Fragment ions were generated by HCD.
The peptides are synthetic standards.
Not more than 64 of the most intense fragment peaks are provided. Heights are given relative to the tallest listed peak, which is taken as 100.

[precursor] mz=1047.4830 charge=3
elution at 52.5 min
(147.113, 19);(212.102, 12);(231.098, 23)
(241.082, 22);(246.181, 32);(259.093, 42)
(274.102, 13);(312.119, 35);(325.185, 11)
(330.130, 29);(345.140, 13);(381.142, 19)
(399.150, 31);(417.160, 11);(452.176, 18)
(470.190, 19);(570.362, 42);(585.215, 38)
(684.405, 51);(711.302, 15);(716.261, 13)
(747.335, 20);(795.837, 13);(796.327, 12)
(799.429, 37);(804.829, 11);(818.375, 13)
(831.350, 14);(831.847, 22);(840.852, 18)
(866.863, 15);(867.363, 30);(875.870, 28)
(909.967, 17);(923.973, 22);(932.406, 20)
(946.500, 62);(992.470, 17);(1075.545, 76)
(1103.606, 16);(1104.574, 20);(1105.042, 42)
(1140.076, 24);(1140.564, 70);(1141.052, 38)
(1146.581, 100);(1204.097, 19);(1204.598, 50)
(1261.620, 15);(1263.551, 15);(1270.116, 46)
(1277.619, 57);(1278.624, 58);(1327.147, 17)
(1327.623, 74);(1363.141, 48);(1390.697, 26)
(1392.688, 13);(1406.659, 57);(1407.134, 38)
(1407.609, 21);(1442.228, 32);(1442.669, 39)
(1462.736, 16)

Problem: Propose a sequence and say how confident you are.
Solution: EEASADMQADFQREAALMAEFDNPNIVK (99%)

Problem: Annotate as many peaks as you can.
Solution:
- 147.113: y1
- 212.102: internal NP
- 231.098: a2
- 241.082: b2-H2O
- 246.181: y2
- 259.093: b2
- 274.102: internal SAD
- 312.119: b3-H2O
- 325.185: internal PNI
- 330.130: b3
- 345.140: internal ASAD
- 399.150: b4-H2O
- 417.160: b4
- 470.190: b5-H2O
- 570.362: y5
- 585.215: b6-H2O
- 684.405: y6
- 716.261: b7-H2O
- 795.837: b14-H2O(2+)
- 796.327: b14-NH3(2+)
- 799.429: y7
- 804.829: b14(2+)
- 831.350: b15-H2O(2+)
- 831.847: b15-NH3(2+)
- 866.863: b16-H2O(2+)
- 867.363: b16-NH3(2+)
- 875.870: b16(2+)
- 932.406: b17(2+)
- 946.500: y8
- 1075.545: y9
- 1146.581: y10
- 1204.097: y21(2+)
- 1204.598: y21(2+) 13C
- 1277.619: y11
- 1278.624: y11 13C
- 1390.697: y12

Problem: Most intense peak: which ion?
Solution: The peak at m/z 1146.581 belongs to y10, i.e. the last 10 residues (AEFDNPNIVK), charge 1+.